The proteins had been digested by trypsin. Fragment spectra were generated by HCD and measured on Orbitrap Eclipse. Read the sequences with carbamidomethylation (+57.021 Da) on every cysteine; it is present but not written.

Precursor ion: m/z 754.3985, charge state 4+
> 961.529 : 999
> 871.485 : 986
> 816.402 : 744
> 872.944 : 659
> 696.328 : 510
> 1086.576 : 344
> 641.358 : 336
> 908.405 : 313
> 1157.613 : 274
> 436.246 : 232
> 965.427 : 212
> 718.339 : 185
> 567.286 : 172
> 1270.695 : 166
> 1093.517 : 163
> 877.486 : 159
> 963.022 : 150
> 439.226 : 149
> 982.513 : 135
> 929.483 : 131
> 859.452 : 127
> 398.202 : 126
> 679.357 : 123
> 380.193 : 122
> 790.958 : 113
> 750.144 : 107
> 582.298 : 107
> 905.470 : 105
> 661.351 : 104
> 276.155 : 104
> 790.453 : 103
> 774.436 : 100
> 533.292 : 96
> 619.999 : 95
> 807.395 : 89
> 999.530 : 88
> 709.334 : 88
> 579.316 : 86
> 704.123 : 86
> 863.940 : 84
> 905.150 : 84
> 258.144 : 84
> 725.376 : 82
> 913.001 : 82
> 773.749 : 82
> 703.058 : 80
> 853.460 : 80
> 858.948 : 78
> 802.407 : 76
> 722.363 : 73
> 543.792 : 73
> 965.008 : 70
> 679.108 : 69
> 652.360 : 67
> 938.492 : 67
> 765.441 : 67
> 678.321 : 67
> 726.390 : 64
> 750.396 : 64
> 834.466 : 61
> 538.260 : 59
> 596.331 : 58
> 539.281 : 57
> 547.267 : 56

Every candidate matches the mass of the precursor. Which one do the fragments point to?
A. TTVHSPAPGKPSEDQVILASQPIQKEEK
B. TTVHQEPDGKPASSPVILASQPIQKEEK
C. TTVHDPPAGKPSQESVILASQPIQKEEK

Select B (TTVHQEPDGKPASSPVILASQPIQKEEK).

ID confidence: high
Annotation:
* 276.155 = y2
* 533.292 = y4
* 661.351 = y5
* 774.436 = y6
* 871.485 = y7
* 436.246 = y7++
* 999.530 = y8
* 1086.576 = y9
* 543.792 = y9++
* 1157.613 = y10
* 579.316 = y10++
* 1270.695 = y11
* 790.453 = y14++
* 877.486 = y16++
* 913.001 = y17++
* 961.529 = y18++
* 641.358 = y18+++
* 703.058 = y20+++
* 773.749 = y22+++
* 859.452 = y24+++
* 905.150 = y25+++
* 679.108 = y25++++
* 439.226 = b4
* 567.286 = b5
* 696.328 = b6
* 908.405 = b8
* 965.427 = b9
* 1093.517 = b10
* 547.267 = b10++
* 718.339 = b14++
* 816.402 = b16++
* 872.944 = b17++
* 582.298 = b17+++
* 929.483 = b18++
* 619.999 = b18+++
* 965.008 = b19++
* 258.144 = y2-H2O
* 982.513 = y8-NH3
* 678.321 = b6-H2O
* 538.260 = b10-H2O++
* 709.334 = b14-H2O++
* 807.395 = b16-H2O++
* 863.940 = b17-H2O++
* 750.144 = parent-NH3++++
* 398.202 = internal-PDGK
* 539.281 = internal-PASSPV
* 725.376 = internal-PIQKEE
* 679.357 = y25++++ M+1
* 750.396 = parent-NH3++++ M+1
* 790.958 = y14++ M+1